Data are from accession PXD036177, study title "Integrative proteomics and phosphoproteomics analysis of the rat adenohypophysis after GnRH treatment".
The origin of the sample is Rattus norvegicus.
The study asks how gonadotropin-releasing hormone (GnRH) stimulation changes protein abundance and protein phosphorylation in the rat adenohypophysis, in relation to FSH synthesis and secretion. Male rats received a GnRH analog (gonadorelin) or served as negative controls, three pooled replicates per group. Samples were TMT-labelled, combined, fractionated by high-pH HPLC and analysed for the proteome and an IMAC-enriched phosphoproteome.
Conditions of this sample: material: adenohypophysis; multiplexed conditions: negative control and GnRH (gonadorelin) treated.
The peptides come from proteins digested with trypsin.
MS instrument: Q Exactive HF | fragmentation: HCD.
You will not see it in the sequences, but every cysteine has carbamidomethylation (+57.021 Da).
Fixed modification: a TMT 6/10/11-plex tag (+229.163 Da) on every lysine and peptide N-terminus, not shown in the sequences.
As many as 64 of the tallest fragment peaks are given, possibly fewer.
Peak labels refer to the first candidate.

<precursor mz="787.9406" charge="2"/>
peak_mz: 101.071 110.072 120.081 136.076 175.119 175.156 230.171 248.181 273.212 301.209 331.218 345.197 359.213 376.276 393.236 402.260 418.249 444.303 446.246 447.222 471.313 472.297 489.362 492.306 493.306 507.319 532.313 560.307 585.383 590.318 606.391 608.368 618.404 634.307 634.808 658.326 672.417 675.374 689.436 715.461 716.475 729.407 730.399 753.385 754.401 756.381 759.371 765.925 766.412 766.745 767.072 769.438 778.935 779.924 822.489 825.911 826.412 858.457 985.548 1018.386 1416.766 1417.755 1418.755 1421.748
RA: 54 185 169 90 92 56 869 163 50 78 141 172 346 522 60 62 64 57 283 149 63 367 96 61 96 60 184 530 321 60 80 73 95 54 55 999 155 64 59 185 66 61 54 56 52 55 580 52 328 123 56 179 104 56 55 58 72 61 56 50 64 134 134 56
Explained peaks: 376.276 y1 +K; 507.319 y2 +M; 608.368 y3 +T; 822.489 y5 +TL; 985.548 y6 +Y; 331.218 b1 +T; 402.260 b2 +A; 590.318 b4 +GM; 753.385 b5 +Y; 778.935 prec-H2O 2+; 136.076 imm(Y); 230.171 intact tag
Peptide call: TAGMYTLTMK (0.90)
PTMs: only the fixed ones
Elemental formula: C64[13C]8H121N13[15N]2O19S2
Monoisotopic mass: 1573.8614 Da
Error: +3.4 ppm
Bonds covered: 7 of 9
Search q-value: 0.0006
Protein: Filamin B (Flnb, A0A0G2JXT8)
Protein positions: 1198-1207
Species: Rattus norvegicus
Measured neutral mass: 1573.867 Da
Termini: one end was not made by the enzyme
Residues the ladder does not order: G3-M4, T6-L7